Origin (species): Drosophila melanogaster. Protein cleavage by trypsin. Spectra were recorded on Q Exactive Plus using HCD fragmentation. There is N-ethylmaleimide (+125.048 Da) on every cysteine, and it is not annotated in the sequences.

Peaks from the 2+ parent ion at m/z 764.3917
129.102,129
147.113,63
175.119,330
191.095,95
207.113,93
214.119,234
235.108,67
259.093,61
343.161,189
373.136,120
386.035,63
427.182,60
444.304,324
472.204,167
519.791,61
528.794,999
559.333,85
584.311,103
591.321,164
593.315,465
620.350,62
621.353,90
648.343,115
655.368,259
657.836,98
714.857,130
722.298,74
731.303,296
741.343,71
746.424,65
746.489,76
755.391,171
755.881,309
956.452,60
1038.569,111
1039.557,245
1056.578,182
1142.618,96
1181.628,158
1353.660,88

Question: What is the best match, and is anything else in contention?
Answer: VNEEPTAVEDLRR, probability 99%

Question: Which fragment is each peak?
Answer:
y1	175.119
y3	444.304
y4	559.333
y9	1056.578
y9^2	528.794
y10^2	593.315
y11^2	657.836
y12^2	714.857
b2	214.119
b3	343.161
b4	472.204
b7	741.343
b12	1353.660
y9-H2O	1038.569
y9-NH3	1039.557
y9-H2O^2	519.791
y10-H2O^2	584.311
parent-H2O^2	755.391
parent-NH3^2	755.881
internal-EE	259.093
internal-NEE	373.136